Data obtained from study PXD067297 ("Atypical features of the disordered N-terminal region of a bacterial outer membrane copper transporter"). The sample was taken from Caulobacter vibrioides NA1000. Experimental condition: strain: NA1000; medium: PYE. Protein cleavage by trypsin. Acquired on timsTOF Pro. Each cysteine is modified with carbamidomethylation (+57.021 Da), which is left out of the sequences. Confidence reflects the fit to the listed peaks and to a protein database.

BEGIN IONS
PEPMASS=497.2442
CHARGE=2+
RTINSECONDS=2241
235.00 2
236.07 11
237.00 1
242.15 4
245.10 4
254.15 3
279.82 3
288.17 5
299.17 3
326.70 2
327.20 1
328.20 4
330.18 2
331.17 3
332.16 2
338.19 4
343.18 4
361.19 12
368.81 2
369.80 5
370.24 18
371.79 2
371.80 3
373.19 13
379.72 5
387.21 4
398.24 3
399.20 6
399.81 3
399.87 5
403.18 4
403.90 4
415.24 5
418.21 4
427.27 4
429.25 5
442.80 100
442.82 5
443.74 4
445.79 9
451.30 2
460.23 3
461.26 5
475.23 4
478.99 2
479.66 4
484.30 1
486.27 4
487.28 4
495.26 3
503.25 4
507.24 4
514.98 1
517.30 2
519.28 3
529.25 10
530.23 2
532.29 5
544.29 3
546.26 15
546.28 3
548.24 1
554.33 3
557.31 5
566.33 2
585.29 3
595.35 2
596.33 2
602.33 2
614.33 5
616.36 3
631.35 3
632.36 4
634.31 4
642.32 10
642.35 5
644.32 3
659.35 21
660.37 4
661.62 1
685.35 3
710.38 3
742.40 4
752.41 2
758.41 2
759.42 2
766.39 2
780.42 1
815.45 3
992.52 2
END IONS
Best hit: NFVGAGLVGC - confident
Modified residues: only the fixed ones; Chemical formula: C43H68N12O13S; Calculated monoisotopic mass: 992.4750 Da; Mass error: -1.1 ppm; Share of listed intensity explained: 15%; Bond coverage: 5 of 9; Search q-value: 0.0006; Protein: Stalk cross-band protein StpC (stpC, A0A0H3CAU4); Species: Caulobacter vibrioides; Observed mass: 992.474 Da; Order taken from the database: N1-V3, A5-G6, G9-C10
Peaks accounted for:
int. GAGL 299.17
int. GLVG 327.20
b3-H2O+ 343.18
b3+ 361.19
b4+ 418.21
b6+ 546.26
b7-NH3+ 642.32
b7+ 659.35
b8+ 758.41